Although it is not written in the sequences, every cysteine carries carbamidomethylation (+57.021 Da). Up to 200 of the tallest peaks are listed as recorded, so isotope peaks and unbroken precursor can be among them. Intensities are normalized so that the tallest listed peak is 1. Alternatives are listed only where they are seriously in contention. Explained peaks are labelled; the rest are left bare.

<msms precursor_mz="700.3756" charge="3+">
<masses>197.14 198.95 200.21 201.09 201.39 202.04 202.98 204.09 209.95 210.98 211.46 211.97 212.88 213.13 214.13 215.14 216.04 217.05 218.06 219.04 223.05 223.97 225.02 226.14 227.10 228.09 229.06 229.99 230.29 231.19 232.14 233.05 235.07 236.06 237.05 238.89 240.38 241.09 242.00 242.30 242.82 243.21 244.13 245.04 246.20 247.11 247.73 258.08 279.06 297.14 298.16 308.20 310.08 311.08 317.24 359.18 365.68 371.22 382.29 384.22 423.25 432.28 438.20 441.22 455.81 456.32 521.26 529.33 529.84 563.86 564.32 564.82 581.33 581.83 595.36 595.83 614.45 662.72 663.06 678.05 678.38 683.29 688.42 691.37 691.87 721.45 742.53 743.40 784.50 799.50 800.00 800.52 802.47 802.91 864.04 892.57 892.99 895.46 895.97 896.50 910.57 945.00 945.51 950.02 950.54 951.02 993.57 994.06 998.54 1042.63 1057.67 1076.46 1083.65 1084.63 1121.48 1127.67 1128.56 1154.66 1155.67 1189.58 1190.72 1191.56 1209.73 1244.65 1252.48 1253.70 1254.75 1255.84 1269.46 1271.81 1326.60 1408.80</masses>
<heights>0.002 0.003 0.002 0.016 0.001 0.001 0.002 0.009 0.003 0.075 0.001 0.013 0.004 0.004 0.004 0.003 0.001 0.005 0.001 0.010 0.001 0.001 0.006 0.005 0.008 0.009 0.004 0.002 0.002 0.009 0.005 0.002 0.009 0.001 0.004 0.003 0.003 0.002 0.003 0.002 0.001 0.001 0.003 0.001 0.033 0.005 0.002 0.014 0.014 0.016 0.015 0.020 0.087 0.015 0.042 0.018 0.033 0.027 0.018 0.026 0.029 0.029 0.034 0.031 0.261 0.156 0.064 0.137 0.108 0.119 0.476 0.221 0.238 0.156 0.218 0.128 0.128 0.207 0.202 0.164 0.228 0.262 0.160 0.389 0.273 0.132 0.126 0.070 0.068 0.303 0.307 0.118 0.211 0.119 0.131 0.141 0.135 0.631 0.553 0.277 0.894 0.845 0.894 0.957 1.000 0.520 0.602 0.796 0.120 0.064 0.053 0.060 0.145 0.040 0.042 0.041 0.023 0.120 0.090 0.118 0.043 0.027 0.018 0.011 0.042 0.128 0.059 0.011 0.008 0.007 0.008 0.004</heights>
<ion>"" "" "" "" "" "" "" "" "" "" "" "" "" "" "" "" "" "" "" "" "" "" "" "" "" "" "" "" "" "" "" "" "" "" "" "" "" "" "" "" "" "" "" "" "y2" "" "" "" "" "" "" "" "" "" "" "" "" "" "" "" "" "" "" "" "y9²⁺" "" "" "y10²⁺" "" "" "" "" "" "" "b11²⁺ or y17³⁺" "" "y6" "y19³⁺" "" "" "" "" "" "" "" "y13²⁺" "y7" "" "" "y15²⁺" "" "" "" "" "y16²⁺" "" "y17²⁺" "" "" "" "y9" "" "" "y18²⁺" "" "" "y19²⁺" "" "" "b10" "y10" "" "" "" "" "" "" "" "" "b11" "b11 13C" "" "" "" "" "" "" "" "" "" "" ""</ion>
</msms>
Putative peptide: ISN(deam)GEGVERVFPAQSPALVK, high
Modifications: deamidation on N3; Theoretical neutral mass: 2098.1059 Da; Protein: Large ribosomal subunit protein bL19 (rplS, A0A1E7YRQ8); Position in protein: 63-82; Observed mass: 2098.105 Da

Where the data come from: Source species: Acidithiobacillus caldus. Part of a biomining project studying planktonic and mineral-attached (biofilm) cells of acidophilic bacteria during chalcopyrite bioleaching, alone or in combinations and inoculation orders. This dataset holds proteomes of planktonic Acidithiobacillus caldus cells. Experimental condition: material: planktonic cells. Protein digestion was performed with trypsin. The instrument used was LTQ Orbitrap Elite. Fragment tolerance: 0.5 m/z.